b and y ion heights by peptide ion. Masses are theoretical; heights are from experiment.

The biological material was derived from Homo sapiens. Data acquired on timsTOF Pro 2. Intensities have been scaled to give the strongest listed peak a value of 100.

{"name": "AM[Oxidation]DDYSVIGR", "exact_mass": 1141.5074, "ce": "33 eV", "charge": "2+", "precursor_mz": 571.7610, "peak_list": [[219.080, 21, "b(2)"], [345.224, 98, "y(3)"], [449.134, 41, "b(4)"], [531.325, 100, "y(5)"], [612.197, 86, "b(5)"], [694.388, 58, "y(6)"], [809.415, 46, "y(7)"], [924.442, 64, "y(8)"]]}

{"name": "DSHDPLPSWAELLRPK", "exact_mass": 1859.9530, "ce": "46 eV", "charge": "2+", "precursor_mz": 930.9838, "peak_list": [[455.152, 100, "b(4)"], [665.289, 91, "b(6)"], [1196.679, 83, "y(10)"], [1235.533, 81, "b(11)"], [1309.763, 72, "y(11)"], [1521.842, 35, "y(13)"]]}

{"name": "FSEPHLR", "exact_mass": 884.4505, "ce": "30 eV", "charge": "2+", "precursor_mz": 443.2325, "peak_list": [[288.203, 50, "y(2)"], [425.262, 35, "y(3)"], [522.315, 100, "y(4)"], [598.262, 21, "b(5)"], [651.357, 34, "y(5)"], [738.389, 29, "y(6)"]]}

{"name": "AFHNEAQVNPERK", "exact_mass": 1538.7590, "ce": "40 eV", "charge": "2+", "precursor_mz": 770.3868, "peak_list": [[303.214, 20, "y(2)"], [470.215, 42, "b(4)"], [529.309, 52, "y(4)"], [599.257, 100, "b(5)"], [742.421, 54, "y(6)"], [870.479, 38, "y(7)"], [897.421, 25, "b(8)"], [941.516, 31, "y(8)"], [1070.559, 98, "y(9)"], [1184.602, 21, "y(10)"], [1237.560, 62, "b(11)"]]}

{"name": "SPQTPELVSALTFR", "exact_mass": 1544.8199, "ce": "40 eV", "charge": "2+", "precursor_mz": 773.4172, "peak_list": [[313.151, 45, "b(3)"], [414.198, 82, "b(4)"], [423.235, 83, "y(3)"], [511.251, 33, "b(5)"], [607.356, 30, "y(5)"], [640.294, 46, "b(6)"], [694.388, 100, "y(6)"], [753.378, 41, "b(7)"], [793.457, 69, "y(7)"], [852.446, 54, "b(8)"], [906.541, 71, "y(8)"], [1035.583, 51, "y(9)"], [1132.636, 82, "y(10)"], [1233.684, 18, "y(11)"], [1361.742, 42, "y(12)"]]}

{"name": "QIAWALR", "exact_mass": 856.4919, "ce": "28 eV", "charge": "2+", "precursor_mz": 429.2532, "peak_list": [[242.150, 19, "b(2)"], [359.240, 35, "y(3)"], [545.319, 37, "y(4)"], [616.357, 100, "y(5)"], [683.388, 31, "b(6)"], [729.441, 40, "y(6)"]]}

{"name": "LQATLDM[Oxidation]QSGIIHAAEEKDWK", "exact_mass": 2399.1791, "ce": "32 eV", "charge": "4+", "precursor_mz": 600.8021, "peak_list": [[242.150, 38, "b(2)"], [333.192, 62, "y(2)"], [448.219, 68, "y(3)"], [557.270, 60, "y(9)++"], [576.314, 49, "y(4)"], [613.812, 100, "y(10)++"], [670.354, 70, "y(11)++"], [698.865, 47, "y(12)++"], [705.357, 30, "y(5)"], [742.381, 51, "y(13)++"], [789.381, 70, "b(7)"], [806.410, 65, "y(14)++"], [834.399, 83, "y(6)"], [937.441, 85, "y(16)++"], [976.473, 42, "y(8)"], [993.983, 58, "y(17)++"]]}

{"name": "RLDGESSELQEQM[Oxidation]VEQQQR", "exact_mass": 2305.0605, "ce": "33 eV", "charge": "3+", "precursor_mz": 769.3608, "peak_list": [[303.178, 30, "y(2)"], [394.206, 55, "y(6)++"], [431.236, 42, "y(3)"], [467.724, 49, "y(7)++"], [494.241, 50, "b(9)++"], [531.753, 78, "y(8)++"], [558.270, 56, "b(10)++"], [559.295, 100, "y(4)"], [571.283, 40, "b(5)"], [596.275, 50, "y(9)++"], [622.791, 30, "b(11)++"], [658.315, 33, "b(6)"], [660.304, 60, "y(10)++"], [686.821, 95, "b(12)++"], [688.337, 85, "y(5)"], [716.846, 38, "y(11)++"], [745.348, 24, "b(7)"], [760.338, 34, "b(13)++"], [787.406, 63, "y(6)"], [809.872, 43, "b(14)++"], [868.399, 56, "y(14)++"], [874.390, 54, "b(8)"], [874.394, 5, "b(15)++"], [934.441, 33, "y(7)"], [938.423, 46, "b(16)++"], [987.474, 51, "b(9)"], [1002.452, 59, "b(17)++"], [1062.500, 58, "y(8)"], [1066.482, 43, "b(18)++"], [1115.533, 45, "b(10)"], [1191.542, 22, "y(9)"], [1244.575, 22, "b(11)"], [1319.601, 28, "y(10)"], [1372.634, 40, "b(12)"]]}

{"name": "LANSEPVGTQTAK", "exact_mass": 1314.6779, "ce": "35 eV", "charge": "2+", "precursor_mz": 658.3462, "peak_list": [[299.171, 24, "b(3)"], [319.198, 26, "y(3)"], [386.203, 24, "b(4)"], [447.256, 32, "y(4)"], [515.246, 26, "b(5)"], [548.304, 10, "y(5)"], [605.325, 30, "y(6)"], [704.394, 28, "y(7)"], [711.367, 12, "b(7)"], [801.446, 100, "y(8)"], [930.489, 41, "y(9)"], [997.495, 14, "b(10)"], [1017.521, 24, "y(10)"], [1131.564, 29, "y(11)"], [1169.580, 28, "b(12)"], [1202.601, 16, "y(12)"]]}